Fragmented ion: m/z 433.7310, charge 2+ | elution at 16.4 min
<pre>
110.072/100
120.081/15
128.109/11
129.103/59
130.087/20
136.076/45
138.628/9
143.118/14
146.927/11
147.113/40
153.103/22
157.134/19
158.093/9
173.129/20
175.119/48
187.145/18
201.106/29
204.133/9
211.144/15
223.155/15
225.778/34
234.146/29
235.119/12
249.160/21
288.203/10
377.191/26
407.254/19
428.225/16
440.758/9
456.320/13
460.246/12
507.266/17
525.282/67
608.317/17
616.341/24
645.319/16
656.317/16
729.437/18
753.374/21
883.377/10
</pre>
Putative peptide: LPMPHGSK, probability 0.99
Modified residues: none
Molecular formula: C38H63N11O10S
Bonds covered: 6 of 7
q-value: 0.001
Neutral mass: 865.447 Da
Order taken from the database: H5-G6
Peak identities:
m/z 110.07: imm. H
m/z 129.10: y1-H2O
m/z 130.09: y1-NH3
m/z 147.11: y1
m/z 211.14: b2
m/z 234.15: y2
m/z 377.19: y7^2
m/z 428.23: y4
m/z 507.27: y5-H2O
m/z 525.28: y5
m/z 656.32: y6
m/z 753.37: y7

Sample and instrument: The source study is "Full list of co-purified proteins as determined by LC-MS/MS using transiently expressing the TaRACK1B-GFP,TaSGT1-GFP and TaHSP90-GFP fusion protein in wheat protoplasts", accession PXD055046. Sampled organism(s): Triticum aestivum. Sample details: material: protoplasts; genotype: transient expression of TaSGT1-GFP; treatment: bait TaSGT1-GFP; time: 16 h after transfection; extract: immunoprecipitation eluate. The sample was digested using trypsin. Frag. method: HCD.